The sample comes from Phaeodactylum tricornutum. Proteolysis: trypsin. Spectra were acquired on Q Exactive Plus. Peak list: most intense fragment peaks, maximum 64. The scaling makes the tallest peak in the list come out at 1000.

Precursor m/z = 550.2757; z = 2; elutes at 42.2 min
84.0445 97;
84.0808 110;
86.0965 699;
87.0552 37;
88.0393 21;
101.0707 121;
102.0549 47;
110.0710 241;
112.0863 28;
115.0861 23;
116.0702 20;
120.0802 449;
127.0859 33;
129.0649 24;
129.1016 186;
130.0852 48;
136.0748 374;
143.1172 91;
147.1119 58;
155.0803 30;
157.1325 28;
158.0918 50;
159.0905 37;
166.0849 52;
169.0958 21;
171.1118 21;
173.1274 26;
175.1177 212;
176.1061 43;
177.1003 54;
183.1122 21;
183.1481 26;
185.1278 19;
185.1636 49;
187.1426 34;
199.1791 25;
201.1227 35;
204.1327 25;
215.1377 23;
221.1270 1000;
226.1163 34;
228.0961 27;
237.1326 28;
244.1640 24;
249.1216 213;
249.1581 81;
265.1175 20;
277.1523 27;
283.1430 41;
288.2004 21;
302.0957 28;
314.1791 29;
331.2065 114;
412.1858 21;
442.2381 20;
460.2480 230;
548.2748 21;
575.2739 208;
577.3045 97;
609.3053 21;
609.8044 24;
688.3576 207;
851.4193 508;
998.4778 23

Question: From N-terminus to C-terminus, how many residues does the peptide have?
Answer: It contains 9 residues.

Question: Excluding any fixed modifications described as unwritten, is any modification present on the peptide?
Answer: No modifications to list.

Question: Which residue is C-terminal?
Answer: Arginine, i.e. R.

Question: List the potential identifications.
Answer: {"TFYLDEGVR": "secure"}

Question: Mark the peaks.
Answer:
y1: 175.12
y3: 331.21
y4: 460.25
y5: 575.27
y6: 688.36
y7: 851.42
y8: 998.48
b2: 249.12
b3: 412.19
y1-17: 158.09
y3-17: 314.18
y4-18: 442.24
a2: 221.13
internal YL-28: 249.16
internal YL: 277.15
internal DEG: 302.10
immonium E-18: 84.04
immonium L/I: 86.10
immonium D: 88.04
immonium E: 102.05
immonium R-17: 112.09
immonium F: 120.08
immonium Y: 136.07

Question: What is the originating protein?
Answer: Plastid lipid-associated protein/fibrillin conserved domain-containing protein (PTTT1_LOCUS4788, A0A8J9RZ18), residues 275 to 283.

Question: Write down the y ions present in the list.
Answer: y1, y3, y4, y5, y6, y7 and y8.

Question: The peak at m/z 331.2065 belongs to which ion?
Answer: m/z 331.2065 is assigned as y3, that is, the last 3 residues (GVR), charge 1+.

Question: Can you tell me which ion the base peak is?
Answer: m/z 221.1270, ion a2, the first 2 residues (TF), charge 1+, minus CO.